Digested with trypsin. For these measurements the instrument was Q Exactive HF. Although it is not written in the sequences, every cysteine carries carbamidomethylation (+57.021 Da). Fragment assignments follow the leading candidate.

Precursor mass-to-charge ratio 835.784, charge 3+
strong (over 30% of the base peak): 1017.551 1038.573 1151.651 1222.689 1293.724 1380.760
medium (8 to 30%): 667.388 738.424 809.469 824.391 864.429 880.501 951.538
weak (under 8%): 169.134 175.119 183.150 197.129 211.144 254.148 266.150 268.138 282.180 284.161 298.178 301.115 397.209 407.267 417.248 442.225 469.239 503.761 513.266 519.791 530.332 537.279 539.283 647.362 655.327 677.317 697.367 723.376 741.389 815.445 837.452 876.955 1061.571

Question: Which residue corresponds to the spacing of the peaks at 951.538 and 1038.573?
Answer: The step is 87.035; serine (S) has residue mass 87.032 and matches it.

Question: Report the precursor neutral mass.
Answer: 2504.330 Da, i.e. (m/z − 1.00728) × 3.

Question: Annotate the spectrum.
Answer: 175.119 is y1 +R, 417.248 is y3 +LE, 530.332 is y4 +L, 667.388 is y5 +H, 738.424 is y6 +A, 809.469 is y7 +A, 880.501 is y8 +A, 951.538 is y9 +A, 1038.573 is y10 +S, 519.791 is y10(2+), 1151.651 is y11 +L, 1222.689 is y12 +A, 1293.724 is y13 +A, 647.362 is y13(2+), 1380.760 is y14 +S, 876.955 is y18(2+), 1017.551 is y21(2+) +PLA, 169.134 is internal PV-28, 183.150 is internal PL-28, 197.129 is internal PV, 211.144 is internal PL, 266.150 is internal PVS-18, 282.180 is internal PLA, 284.161 is internal PVS, 298.178 is internal TPV, 397.209 is internal PLAD

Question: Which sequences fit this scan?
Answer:
* STPVSPLADGSLSAALSAAAAHLLER 99%

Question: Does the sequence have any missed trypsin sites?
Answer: Zero missed sites.

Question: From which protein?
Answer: Uncharacterized protein (BN1205_035040, A0A0F7URD4, Toxoplasma gondii), residues 2915 to 2940 (other genes whose proteins hold it: 1).